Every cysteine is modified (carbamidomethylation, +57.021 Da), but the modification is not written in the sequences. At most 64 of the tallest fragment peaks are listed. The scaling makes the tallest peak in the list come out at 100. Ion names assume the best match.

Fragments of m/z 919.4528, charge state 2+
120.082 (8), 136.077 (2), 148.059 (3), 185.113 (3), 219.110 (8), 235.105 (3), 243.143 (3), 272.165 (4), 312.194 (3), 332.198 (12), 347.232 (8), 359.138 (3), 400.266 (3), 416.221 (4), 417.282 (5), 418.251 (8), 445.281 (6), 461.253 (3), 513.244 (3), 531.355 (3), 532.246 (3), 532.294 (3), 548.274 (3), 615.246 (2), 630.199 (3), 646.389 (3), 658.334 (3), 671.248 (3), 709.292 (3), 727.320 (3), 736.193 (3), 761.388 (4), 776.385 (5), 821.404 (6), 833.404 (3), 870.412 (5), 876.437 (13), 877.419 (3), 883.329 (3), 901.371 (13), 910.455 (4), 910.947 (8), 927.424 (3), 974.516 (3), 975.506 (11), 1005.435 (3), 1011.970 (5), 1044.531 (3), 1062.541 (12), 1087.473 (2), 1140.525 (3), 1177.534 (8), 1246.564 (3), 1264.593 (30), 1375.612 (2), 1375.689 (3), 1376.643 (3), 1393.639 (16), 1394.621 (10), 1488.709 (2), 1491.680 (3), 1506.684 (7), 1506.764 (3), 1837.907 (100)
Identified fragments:
347.232 → y3 +SLK
531.355 → y5 +LA
646.389 → y6 +D
876.437 → y8 +DD
975.506 → y9 +V
1062.541 → y10 +S
1264.593 → y12 +SD
1393.639 → y13 +E
219.110 → b2 +FA
332.198 → b3 +L
445.281 → b4 +L
776.385 → b7 +ESD
1491.680 → b14
1044.531 → y10-H2O
1246.564 → y12-H2O
1375.612 → y13-H2O
1488.709 → y14-H2O
910.455 → precursor-H2O²⁺
910.947 → precursor-NH3²⁺
1837.907 → precursor
120.082 → immonium F
Putative peptide: FALLESDSVDDDLASLK, probability 0.99
Modifications: none
Formula: C80H128N18O31
Error: -4.5 ppm
Backbone bonds with an ion: 10 of 16
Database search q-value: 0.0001
Measured neutral mass: 1836.891 Da
Order taken from the database: F1-A2, S6-D7, L13-A14, S15-K17

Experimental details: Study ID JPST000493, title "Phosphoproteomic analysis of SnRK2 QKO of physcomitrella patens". Phosphopeptide analysis by LC-MS/MS on a TripleTOF 5600; identification with Mascot and label-free quantification with Skyline. Sample conditions: organism: Physcomitrella patens. Proteins were subjected to digestion with trypsin. MS instrument: TripleTOF 5600.